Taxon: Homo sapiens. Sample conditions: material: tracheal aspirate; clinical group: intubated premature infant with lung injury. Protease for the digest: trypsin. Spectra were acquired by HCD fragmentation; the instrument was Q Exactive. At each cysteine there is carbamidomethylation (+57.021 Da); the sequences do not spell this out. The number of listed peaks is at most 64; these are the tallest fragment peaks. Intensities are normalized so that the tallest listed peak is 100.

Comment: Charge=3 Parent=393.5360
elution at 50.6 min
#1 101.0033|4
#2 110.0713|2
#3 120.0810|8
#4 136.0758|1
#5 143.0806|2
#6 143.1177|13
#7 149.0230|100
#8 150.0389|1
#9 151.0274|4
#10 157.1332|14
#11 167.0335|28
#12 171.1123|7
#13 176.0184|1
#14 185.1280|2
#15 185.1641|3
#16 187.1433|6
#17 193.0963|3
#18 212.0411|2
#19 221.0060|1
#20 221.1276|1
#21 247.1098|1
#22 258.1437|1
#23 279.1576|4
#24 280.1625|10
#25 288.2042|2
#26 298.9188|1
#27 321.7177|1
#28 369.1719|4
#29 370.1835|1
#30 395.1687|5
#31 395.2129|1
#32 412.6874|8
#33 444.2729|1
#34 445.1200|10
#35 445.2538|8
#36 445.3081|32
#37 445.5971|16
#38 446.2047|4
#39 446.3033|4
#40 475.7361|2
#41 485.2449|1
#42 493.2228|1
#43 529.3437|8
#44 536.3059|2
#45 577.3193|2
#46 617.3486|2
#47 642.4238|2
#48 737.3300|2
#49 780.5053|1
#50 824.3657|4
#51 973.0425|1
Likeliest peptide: ALGISPFHEHA
Posterior probability: 0.50
Close rivals: something else (0.50)
Measured neutral mass: 1177.586 Da
Marked peaks: y4 (493.2228), y4^2 (247.1098), y6 +PF (737.3300), y6^2 (369.1719), y7 +S (824.3657), y7^2 (412.6874), b2 +AL (185.1280), a2 (157.1332), imm H (110.0713), imm F (120.0810)